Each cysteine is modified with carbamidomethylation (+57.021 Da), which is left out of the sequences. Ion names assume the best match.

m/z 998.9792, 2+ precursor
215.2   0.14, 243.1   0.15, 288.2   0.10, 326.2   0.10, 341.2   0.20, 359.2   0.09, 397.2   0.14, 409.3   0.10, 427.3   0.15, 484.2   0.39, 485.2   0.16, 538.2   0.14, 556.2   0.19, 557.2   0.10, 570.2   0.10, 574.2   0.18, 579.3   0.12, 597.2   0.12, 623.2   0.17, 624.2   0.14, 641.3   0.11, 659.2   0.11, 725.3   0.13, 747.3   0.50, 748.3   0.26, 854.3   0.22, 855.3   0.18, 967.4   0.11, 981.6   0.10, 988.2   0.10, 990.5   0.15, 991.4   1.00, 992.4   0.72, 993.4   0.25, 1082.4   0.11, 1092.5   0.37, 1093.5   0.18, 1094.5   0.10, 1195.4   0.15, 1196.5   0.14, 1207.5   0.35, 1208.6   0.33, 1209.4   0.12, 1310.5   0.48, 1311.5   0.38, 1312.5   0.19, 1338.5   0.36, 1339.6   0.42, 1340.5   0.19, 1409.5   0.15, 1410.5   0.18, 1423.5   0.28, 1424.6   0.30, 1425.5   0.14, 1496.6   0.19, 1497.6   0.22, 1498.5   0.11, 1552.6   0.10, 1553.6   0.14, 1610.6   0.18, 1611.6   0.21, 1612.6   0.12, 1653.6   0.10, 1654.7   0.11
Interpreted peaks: {"484.2": "b(5)-NH3", "485.2": "b(5)-NH3 isotope", "570.2": "b(6)-H2O", "579.3": "y(5)", "641.3": "b(7)-H2O", "659.2": "b(7)", "747.3": "y(7)", "748.3": "y(7) isotope", "988.2": "b(10)-H2O", "991.4": "y(9)", "992.4": "y(9) isotope", "1092.5": "y(10)", "1093.5": "y(10) isotope", "1207.5": "y(11)", "1208.6": "y(11) isotope", "1338.5": "y(12)", "1409.5": "y(13)", "1496.6": "y(14)", "1610.6": "y(15)", "1611.6": "y(15) isotope"}
Proposed peptide: ETGVNSAMDTPFPAGTFVR [confident, 99%]
Mods: none | Molecular formula: C87H133N23O29S | Theoretical neutral mass: 1995.9360 Da | Precursor error: +3.9 ppm | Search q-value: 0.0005 | Observed mass: 1995.944 Da | Order not shown by the fragments: E1-V4, P11-F12, P13-A14, G15-R19

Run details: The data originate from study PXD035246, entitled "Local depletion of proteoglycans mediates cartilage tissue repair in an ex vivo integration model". Sample origin: Sus scrofa domesticus. The protease here was trypsin. How were the spectra acquired? On Orbitrap Fusion Lumos, using HCD. Low-resolution MS/MS; allow 0.5 m/z on fragment masses.